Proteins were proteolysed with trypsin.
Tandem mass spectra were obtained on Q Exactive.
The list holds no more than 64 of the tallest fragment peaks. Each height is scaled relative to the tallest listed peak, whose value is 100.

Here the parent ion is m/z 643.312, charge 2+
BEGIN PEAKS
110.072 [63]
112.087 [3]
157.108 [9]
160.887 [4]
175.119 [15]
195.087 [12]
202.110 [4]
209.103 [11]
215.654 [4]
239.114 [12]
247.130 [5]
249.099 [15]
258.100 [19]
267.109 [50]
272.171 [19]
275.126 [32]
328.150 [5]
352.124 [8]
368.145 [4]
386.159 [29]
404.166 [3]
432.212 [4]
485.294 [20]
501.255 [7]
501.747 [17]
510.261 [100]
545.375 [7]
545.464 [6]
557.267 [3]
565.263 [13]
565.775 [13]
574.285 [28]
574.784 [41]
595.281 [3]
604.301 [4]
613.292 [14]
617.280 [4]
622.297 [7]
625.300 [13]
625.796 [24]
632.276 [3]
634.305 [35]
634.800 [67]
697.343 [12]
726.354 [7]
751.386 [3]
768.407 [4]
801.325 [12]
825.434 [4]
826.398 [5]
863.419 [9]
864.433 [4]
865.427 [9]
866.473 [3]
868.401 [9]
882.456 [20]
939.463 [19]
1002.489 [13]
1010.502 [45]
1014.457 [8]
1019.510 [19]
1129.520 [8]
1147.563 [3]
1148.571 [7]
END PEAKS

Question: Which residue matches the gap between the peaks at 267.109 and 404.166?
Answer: The observed gap, 137.057, agrees with the residue mass of histidine (H), 137.059.

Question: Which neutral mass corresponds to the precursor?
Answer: Neutral mass = 2 × (m/z − 1.00728) = 1284.609 Da.

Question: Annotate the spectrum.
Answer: y1 +R (175.12) | y2 +P (272.17) | y4 +GR (485.29) | y7 +PGE (768.41) | y8 +G (825.43) | y9 +G (882.46) | y10 +H (1019.51) | y10++ (510.26) | y11 +E (1148.57) | y11++ (574.78) | b2 +HE (267.11) | b3 +H (404.17) | b8 (801.33) | b10 +GR (1014.46) | y1-H2O (157.11) | y7-NH3 (751.39) | y9-H2O (864.43) | y9-NH3 (865.43) | y10-NH3 (1002.49) | y10-H2O++ (501.26) | y10-NH3++ (501.75) | y11-H2O++ (565.78) | b2-H2O (249.10) | b3-H2O (386.16) | a2 (239.11) | precursor-H2O++ (634.31) | precursor-NH3++ (634.80) | int(HG) (195.09) | immonium H (110.07) | immonium R-NH3 (112.09)

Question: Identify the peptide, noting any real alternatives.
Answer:
* HEHGGPGEGRPR - 99%

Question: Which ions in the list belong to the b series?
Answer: b2, b3, b8 and b10.

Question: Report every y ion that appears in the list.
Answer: y1, y2, y4, y7, y8, y9, y10 and y11.

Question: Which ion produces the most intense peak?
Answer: m/z 510.261 is y10++: the last 10 residues (HGGPGEGRPR), charge 2+.